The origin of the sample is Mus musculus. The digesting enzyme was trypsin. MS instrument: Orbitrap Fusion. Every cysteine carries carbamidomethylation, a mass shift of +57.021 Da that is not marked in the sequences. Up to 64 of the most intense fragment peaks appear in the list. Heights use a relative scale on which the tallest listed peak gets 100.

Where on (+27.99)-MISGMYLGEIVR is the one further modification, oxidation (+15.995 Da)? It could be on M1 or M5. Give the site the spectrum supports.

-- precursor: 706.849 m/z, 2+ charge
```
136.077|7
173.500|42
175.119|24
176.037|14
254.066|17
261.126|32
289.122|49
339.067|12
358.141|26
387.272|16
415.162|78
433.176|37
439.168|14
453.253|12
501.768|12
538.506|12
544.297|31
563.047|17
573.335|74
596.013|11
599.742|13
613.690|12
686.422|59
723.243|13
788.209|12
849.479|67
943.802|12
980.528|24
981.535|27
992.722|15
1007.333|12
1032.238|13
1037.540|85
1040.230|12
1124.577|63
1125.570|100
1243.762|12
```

The modification resides on M1; written in full, (+27.99)-M(+15.99)ISGMYLGEIVR. Take b2 at 289.122, y9 at 1037.540 and y10 at 1124.577: this evidence fits M1 and not M5.

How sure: probable
Labelled peaks: 136.077 is Imm-Y, 175.119 is y1, 176.037 is b1, 261.126 is a2, 289.122 is b2, 358.141 is b3-H2O, 387.272 is y3, 415.162 is b4-H2O, 433.176 is b4, 573.335 is y5, 686.422 is y6, 849.479 is y7, 980.528 is y8, 981.535 is y8 13C, 1037.540 is y9, 1124.577 is y10